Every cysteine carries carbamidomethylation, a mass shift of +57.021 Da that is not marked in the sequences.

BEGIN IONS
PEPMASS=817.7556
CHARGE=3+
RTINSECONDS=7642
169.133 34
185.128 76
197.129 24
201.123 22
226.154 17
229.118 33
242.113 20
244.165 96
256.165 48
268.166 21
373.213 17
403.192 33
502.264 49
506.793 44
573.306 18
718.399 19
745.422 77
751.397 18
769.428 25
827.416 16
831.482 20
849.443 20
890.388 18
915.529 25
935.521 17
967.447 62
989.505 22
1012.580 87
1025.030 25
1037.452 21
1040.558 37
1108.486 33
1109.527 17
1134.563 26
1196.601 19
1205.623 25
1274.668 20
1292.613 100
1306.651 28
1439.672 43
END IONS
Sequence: IAAFADAAVDPIDFPVAPAYAVPK with a sodium ion in place of a proton (+21.982 Da) (unlocalised) 40%; else another sequence or form 60%
Precursor neutral mass: 2450.245 Da
Annotation: PV-CO internal = 169.133; b2+ = 185.128; PV internal = 197.129; ID-CO internal = 201.123; y2-H2O+ = 226.154; ID internal = 229.118; y2+ = 244.165; b3+ = 256.165; PVA internal = 268.166; y7++ = 373.213; PAYAV internal = 502.264; y10++ = 506.793; y7+ = 745.422; y9+ = 915.529; b10+ = 967.447; y19++ = 989.505; y10+ = 1012.580; y12+ = 1274.668; b13+ = 1292.613; b14+ = 1439.672

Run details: Species of origin: Cricetulus griseus. Recorded for this sample: strain: CHO-K1 (monoclonal antibody producing); material: cells; medium: SFM-II; treatment: 37 °C (no shift). Digestion of the proteins employed trypsin. Instrument used: Orbitrap Eclipse. Fragmentation used: HCD.